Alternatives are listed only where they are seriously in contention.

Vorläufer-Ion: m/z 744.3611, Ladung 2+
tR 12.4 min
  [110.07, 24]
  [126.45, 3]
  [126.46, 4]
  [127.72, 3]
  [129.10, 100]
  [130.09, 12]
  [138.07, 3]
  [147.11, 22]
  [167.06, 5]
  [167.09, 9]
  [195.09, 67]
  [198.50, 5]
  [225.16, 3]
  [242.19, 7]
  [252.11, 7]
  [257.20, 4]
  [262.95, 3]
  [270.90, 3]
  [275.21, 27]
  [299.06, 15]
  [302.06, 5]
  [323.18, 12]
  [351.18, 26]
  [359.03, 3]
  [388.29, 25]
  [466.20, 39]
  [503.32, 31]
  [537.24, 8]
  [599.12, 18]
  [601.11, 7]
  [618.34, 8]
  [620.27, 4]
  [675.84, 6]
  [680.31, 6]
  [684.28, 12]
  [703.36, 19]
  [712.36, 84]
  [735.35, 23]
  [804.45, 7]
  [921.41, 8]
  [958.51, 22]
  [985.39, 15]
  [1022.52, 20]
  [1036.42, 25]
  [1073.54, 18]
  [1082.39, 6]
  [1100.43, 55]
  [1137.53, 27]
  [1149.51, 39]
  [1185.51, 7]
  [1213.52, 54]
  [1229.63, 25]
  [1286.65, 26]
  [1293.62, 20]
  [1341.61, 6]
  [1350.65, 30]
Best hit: HGGVDAM(ox)SVDDLKK
Conf.: 99%
Modifications: oxidation on M7
Share of listed intensity explained: 87%
Bond coverage: 12 of 13
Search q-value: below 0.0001
Protein's organism: Sordaria macrospora
Measured neutral mass: 1486.708 Da
Residues whose order the peaks leave open: S8-V9
Fragment annotation:
mz,ion
129.10,y1-H2O
712.36,precursor-CH4SO^2+
195.09,b2
1100.43,b11
1213.52,b12
1149.51,b12-CH4SO
466.20,b5
503.32,y4
1350.65,y13
275.21,y2
1137.53,y10
351.18,b4
1286.65,y13-CH4SO
1036.42,b11-CH4SO
388.29,y3
1229.63,y12-CH4SO
735.35,precursor-H2O^2+
958.51,y9-CH4SO
147.11,y1
1293.62,y12
1022.52,y9
1073.54,y10-CH4SO
985.39,b10
684.28,b7
130.09,y1-NH3
323.18,a4
167.09,a2
921.41,b10-CH4SO
537.24,b6
618.34,y5
1185.51,a12
804.45,y7
252.11,b3
242.19,int. LK
1341.61,b13
675.84,y13^2+
257.20,y2-H2O

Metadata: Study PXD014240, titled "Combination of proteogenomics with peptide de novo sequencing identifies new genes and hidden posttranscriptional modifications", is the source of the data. Taxon: Sordaria macrospora. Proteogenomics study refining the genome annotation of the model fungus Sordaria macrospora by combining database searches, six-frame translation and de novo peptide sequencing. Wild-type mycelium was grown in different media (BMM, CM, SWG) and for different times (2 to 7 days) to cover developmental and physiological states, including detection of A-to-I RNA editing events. Conditions of this sample: strain: R19027 (wild type); genotype: wild type; genome: PRJNA391581; material: mycelium; time: 7 days; medium: BMM liquid medium; method: trypsin digestion, pH 8. Enzyme used for proteolysis: trypsin.